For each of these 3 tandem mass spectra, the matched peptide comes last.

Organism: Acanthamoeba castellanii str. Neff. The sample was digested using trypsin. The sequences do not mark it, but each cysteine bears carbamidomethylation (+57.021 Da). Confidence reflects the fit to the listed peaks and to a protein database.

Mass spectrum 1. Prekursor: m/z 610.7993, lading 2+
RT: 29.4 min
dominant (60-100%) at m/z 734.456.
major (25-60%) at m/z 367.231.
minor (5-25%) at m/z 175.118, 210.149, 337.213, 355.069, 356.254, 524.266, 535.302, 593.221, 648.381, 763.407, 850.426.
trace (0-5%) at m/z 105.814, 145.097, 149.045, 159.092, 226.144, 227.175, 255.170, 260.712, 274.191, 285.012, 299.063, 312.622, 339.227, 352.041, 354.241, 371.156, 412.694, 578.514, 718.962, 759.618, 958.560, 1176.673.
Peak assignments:
y1+ +R 175.12
y2+ +V 274.19
y4+ +FN 535.30
y5+ +L 648.38
y6+ +D 763.41
y7+ +S 850.43
b4+ 371.16
Peptide call: [Gln->pyro-Glu]-QSATSDLFNVR [0.99]

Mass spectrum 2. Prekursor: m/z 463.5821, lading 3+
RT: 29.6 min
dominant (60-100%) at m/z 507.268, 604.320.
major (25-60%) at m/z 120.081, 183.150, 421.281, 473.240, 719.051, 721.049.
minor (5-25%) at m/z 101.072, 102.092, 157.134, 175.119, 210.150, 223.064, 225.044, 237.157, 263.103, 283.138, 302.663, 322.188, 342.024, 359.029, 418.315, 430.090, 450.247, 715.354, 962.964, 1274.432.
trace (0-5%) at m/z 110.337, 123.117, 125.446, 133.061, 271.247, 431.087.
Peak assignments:
y1+ +R 175.12
y2+ +F 322.19
y3+ +Q 450.25
y4+ +G 507.27
y5+ +P 604.32
y5++ 302.66
y6-NH3+ 715.35
a2+ 157.13
internal FD 263.10
internal QPG 283.14
internal PIFD 473.24
Imm-Q 101.07
Imm-F 120.08
Peptide call: LAPIFDQPGQFR [0.90]

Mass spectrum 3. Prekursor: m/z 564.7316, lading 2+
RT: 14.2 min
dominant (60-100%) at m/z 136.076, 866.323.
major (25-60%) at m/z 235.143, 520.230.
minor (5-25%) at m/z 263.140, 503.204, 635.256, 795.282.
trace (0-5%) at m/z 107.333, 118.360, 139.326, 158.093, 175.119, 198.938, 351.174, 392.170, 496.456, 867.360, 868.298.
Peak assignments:
y1+ +R 175.12
y3+ +GC 392.17
y4+ +Q 520.23
y5+ +D 635.26
y6+ +C 795.28
y7+ +A 866.32
b2+ +YV 263.14
y1-NH3+ 158.09
y4-NH3+ 503.20
a2+ 235.14
Imm-Y 136.08
Peptide call: YVACDQGCR [0.99]